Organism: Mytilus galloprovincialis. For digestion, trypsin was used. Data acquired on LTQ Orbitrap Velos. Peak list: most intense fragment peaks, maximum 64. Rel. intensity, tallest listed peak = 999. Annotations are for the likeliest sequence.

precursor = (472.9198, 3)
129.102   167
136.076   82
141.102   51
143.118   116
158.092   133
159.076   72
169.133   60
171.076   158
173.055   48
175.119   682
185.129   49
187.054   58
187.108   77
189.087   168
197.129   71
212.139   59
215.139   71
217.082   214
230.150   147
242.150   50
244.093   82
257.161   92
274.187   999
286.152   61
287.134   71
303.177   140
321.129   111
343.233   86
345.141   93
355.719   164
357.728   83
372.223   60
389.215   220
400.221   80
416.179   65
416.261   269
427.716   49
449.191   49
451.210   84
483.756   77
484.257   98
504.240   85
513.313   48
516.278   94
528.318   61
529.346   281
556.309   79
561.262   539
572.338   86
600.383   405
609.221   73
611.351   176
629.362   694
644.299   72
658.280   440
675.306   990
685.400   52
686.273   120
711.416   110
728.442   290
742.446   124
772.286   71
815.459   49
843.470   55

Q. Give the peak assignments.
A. y1-NH3 158.09, internal TG 159.08, internal GD 173.06, y1 175.12, internal IT-H2O 197.13, b2-H2O 212.14, internal IT 215.14, b2 230.15, b5-H2O²⁺ 242.15, y2-NH3 257.16, y2 274.19, internal TGAG 287.13, b3 343.23, y3 389.22, y4 504.24, y5 561.26, b6 572.34, b7-H2O 611.35, b7 629.36, y6-NH3 658.28, y6 675.31, b8 742.45

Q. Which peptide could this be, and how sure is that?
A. TKITGAGINGDDVR
Reliability: 0.99
Could also be: none in contention

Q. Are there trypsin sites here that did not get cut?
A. The number of missed sites is 1: after K2.